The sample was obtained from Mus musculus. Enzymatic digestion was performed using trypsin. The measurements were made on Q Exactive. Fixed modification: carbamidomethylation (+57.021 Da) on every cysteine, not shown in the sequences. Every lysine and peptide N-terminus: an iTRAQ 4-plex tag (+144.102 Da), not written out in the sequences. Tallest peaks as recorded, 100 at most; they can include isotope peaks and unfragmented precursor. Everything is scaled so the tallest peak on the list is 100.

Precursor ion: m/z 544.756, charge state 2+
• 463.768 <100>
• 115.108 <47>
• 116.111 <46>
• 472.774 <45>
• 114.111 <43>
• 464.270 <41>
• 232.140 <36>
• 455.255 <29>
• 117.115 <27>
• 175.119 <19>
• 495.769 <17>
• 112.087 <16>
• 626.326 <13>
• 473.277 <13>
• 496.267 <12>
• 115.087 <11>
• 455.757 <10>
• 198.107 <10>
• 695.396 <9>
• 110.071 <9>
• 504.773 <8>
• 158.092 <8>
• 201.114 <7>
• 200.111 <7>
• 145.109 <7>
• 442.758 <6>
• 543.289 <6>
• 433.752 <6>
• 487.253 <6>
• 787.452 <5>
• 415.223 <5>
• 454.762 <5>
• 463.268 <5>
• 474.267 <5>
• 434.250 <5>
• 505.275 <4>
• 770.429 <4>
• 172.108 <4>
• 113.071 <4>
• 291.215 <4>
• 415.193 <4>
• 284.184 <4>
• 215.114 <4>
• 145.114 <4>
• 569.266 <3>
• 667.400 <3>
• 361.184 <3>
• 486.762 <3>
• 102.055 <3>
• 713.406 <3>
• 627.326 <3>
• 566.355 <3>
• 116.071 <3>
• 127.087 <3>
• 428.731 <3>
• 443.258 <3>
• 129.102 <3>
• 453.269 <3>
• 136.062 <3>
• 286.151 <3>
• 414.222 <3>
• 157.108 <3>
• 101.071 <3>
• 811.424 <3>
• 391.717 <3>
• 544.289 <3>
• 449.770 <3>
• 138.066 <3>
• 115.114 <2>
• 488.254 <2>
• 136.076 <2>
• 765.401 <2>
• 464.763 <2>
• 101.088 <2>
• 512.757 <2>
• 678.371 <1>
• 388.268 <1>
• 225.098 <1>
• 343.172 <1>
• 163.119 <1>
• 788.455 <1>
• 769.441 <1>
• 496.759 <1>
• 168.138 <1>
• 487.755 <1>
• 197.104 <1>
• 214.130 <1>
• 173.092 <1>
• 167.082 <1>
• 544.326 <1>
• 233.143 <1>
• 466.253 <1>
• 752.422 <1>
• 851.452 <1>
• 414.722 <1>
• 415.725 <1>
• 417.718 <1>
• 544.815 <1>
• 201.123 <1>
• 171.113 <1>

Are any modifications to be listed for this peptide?
Yes. To be listed: oxidation on M2 and phosphorylation on S3.

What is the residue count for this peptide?
Residues: 7.

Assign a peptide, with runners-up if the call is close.
RM[Oxidation]S[Phospho]LEGR [0.99]

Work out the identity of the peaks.
175.12: y1
232.14: y2
361.18: y3
474.27: y4
157.11: y1-18
158.09: y1-17
214.13: y2-18
215.11: y2-17
343.17: y3-18
495.77: p-98^2+
512.76: p-64^2+
102.06: Imm-E
112.09: Imm-R-17
145.11: whole tag
114.11: tag reporter
115.11: tag reporter
115.11: tag reporter
116.11: tag reporter
117.12: tag reporter
233.14: y2 M+1
496.27: p-98^2+ M+1